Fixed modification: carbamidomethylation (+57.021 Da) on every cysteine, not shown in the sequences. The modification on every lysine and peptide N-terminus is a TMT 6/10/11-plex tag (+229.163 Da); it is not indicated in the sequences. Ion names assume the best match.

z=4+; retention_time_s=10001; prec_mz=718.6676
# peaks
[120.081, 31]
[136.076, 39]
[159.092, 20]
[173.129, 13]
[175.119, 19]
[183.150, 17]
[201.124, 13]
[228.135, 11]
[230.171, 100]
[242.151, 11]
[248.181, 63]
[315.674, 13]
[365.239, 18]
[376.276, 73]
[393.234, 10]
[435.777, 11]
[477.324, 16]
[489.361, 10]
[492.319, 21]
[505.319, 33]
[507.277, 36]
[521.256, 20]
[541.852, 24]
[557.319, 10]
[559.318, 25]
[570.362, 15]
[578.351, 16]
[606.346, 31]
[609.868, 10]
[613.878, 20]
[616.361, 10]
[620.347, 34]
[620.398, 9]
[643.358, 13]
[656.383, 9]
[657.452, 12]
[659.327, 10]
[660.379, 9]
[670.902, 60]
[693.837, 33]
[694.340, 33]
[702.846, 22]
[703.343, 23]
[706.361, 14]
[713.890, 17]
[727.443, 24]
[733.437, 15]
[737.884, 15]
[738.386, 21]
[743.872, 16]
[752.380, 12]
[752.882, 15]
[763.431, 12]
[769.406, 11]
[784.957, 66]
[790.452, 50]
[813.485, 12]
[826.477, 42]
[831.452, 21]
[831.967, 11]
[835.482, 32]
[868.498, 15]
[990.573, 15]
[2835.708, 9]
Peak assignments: {"y1 +K": 376.276, "y2 +E": 505.319, "y3 +D": 620.347, "y4 +L": 733.437, "y5 +G": 790.452, "y7 +SI": 990.573, "b4^2": 435.777, "b5^2 +I": 492.319, "b6^2 +V": 541.852, "b7^2 +G": 570.362, "b8^2 +S": 613.878, "b9^2 +N": 670.902, "b10^2 +L": 727.443, "b11^2 +D": 784.957, "b12^2 +T": 835.482, "b12-H2O^2": 826.477, "whole tag": 230.171}
Peptide matches: {"GKPEIVGSNLDTLVSIGLDEK": 0.90}
Elemental formula: C119[13C]12H222N27[15N]3O40; Monoisotopic mass: 2870.6573 Da; Taxon: Homo sapiens

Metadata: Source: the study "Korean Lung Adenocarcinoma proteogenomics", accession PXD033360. This one is from Homo sapiens. Recorded for this sample: material: lung tissue; clinical group: never-smoker lung adenocarcinoma without EGFR or ALK alteration; extract: tryptic peptides, high-pH reversed-phase fraction, global proteome; fraction: 2. Cleavage enzyme: trypsin. Acquisition: HCD on Q Exactive.